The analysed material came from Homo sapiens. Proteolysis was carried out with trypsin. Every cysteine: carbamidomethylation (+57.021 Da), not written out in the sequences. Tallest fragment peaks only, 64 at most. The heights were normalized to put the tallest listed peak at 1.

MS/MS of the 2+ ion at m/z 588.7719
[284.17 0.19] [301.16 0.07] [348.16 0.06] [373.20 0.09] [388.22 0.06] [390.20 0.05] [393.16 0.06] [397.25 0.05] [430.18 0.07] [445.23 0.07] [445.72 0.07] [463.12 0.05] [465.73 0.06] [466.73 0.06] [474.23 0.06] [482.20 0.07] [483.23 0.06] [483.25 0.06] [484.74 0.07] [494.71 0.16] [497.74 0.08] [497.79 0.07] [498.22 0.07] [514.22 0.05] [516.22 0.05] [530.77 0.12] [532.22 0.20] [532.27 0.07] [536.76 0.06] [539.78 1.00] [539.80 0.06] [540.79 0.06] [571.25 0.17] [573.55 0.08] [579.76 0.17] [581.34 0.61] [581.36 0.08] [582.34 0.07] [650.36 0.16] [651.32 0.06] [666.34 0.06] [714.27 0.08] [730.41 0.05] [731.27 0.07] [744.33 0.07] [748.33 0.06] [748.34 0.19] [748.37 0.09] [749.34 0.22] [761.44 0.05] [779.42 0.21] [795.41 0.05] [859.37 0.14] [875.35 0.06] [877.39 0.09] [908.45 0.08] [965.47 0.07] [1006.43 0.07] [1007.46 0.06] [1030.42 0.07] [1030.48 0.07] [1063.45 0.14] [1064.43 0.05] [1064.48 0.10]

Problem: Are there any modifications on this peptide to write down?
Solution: Yes. Modification entry: phosphorylation on S5.

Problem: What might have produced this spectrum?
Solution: LGEES(ph)PSLHK
Confidence in the match: 99%

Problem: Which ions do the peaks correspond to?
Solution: 284.17 = y2; 390.20 = y7-H3PO4++; 397.25 = y3; 430.18 = y7-H2O++; 466.73 = b9-H3PO4++; 483.25 = y9-H3PO4++; 494.71 = y8-H2O++; 498.22 = b5-H3PO4; 532.22 = y9++; 539.78 = prec-H3PO4++; 579.76 = prec-H2O++; 581.34 = y5; 650.36 = y6-H3PO4; 748.34 = y6; 779.42 = y7-H3PO4; 859.37 = y7-H2O; 875.35 = b8-H2O; 877.39 = y7; 908.45 = y8-H3PO4; 965.47 = y9-H3PO4; 1006.43 = y8; 1030.42 = b9; 1063.45 = y9

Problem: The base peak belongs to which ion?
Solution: m/z 539.78 is prec-H3PO4++: the whole peptide after loss of phosphoric acid.

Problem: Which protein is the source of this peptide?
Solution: tRNA-dihydrouridine(20) synthase [NAD(P)+]-like (DUS2, Q9NX74), residues 441 to 450.